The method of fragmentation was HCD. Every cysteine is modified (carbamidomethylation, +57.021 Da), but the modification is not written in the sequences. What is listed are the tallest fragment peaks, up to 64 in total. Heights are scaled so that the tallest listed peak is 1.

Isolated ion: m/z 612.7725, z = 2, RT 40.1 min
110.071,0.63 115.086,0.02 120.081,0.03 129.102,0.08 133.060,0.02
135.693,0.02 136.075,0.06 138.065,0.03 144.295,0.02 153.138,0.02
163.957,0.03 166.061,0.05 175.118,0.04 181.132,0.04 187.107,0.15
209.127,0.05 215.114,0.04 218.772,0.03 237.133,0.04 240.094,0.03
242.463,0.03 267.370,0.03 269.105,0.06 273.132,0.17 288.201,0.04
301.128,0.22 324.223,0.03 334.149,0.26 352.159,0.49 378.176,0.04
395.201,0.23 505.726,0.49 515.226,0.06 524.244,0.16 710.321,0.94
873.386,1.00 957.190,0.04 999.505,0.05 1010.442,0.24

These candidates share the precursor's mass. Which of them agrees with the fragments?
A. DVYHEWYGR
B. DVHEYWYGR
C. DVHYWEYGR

C. The b and y ions that match come to 6 for A, 6 for B and 9 for C.

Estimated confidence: almost certain
Peaks accounted for: y_6+ at 873.386 | y_5+ at 710.321 | Imm-H at 110.071 | y_7++ at 505.726 | b_3+ at 352.159 | b_3-H2O+ at 334.149 | y_7+ at 1010.442 | y_3+ at 395.201 | HY internal at 301.128 | HY-CO internal at 273.132 | y_4+ at 524.244 | a_2+ at 187.107 | Imm-Y at 136.075 | b_4+ at 515.226 | y_1+ at 175.118 | y_3-NH3+ at 378.176 | VH internal at 237.133 | y_2-NH3+ at 215.114